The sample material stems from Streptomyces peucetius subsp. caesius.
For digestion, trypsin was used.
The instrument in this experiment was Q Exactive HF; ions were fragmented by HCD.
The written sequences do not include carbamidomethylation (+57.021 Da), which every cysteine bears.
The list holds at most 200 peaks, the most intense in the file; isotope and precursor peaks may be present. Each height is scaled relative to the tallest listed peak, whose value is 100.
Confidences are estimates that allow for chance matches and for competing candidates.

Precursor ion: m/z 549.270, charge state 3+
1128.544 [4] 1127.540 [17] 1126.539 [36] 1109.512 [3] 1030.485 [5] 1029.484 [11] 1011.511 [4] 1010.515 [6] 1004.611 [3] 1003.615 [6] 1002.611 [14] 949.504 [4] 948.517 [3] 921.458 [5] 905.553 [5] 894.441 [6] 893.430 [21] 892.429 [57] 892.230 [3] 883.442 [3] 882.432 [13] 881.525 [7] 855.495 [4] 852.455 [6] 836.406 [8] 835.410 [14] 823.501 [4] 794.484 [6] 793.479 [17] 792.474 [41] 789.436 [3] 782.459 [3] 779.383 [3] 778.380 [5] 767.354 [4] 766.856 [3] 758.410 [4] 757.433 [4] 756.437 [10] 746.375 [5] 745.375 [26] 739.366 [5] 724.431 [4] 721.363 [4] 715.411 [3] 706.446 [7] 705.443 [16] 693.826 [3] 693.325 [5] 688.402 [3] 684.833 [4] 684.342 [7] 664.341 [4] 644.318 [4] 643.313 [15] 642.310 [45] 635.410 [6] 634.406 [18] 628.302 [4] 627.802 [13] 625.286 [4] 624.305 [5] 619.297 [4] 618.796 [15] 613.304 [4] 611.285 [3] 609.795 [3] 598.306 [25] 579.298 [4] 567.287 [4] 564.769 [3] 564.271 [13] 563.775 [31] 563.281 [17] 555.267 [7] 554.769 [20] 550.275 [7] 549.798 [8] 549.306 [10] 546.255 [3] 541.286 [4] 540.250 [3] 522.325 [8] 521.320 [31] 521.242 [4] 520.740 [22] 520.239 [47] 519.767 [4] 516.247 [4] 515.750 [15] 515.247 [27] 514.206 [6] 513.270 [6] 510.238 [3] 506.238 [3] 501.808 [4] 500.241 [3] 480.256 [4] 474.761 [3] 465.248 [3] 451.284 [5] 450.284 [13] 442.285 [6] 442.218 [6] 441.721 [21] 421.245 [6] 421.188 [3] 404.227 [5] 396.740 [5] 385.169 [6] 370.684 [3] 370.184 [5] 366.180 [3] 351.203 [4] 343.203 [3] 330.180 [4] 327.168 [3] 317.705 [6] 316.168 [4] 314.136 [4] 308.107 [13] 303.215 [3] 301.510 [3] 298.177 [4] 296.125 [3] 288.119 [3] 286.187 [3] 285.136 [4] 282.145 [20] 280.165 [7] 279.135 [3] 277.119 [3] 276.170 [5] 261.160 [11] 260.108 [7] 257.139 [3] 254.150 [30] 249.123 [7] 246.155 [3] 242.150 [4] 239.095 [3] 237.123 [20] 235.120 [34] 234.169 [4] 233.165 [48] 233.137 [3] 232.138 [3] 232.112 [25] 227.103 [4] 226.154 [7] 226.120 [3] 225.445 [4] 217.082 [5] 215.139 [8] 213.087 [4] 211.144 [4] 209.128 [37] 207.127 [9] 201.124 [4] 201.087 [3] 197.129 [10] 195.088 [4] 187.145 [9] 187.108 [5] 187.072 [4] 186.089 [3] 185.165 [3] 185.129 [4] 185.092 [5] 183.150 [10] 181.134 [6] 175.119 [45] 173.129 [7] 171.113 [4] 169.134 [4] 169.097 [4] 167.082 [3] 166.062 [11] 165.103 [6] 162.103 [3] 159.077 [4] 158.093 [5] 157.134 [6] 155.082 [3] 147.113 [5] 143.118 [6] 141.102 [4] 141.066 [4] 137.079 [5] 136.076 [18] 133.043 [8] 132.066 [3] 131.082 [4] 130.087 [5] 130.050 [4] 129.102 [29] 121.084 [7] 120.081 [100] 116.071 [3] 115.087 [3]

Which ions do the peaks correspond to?
175.12 is y1, 246.16 is y2, 480.26 is y4, 567.29 is y5, 664.34 is y6, 721.36 is y7, 778.38 is y8, 835.41 is y9, 892.43 is y10, 1029.48 is y11, 515.25 is y11++, 1126.54 is y12, 563.78 is y12++, 613.30 is y13++, 693.33 is y14++, 766.86 is y15++, 261.16 is b2, 421.19 is b3, 540.25 is b11++, 158.09 is y1-NH3, 506.24 is y11-H2O++, 1109.51 is y12-NH3, 554.77 is y12-H2O++, 233.17 is a2, 120.08 is Imm-F, 133.04 is Imm-C(cam), 121.08 is Imm-F isotope, 234.17 is a2 isotope, 515.75 is y11++ isotope, 516.25 is y11++ 2nd isotope, 555.27 is y12-H2O++ isotope, 564.27 is y12++ isotope, 564.77 is y12++ 2nd isotope, 693.83 is y14++ isotope, 767.35 is y15++ isotope, 779.38 is y8 isotope, 836.41 is y9 isotope, 893.43 is y10 isotope, 894.44 is y10 2nd isotope, 1030.49 is y11 isotope, 1127.54 is y12 isotope, 1128.54 is y12 2nd isotope

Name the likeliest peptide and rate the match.
LFCVPHGGGGPSSFAR
Chance of being right: 0.99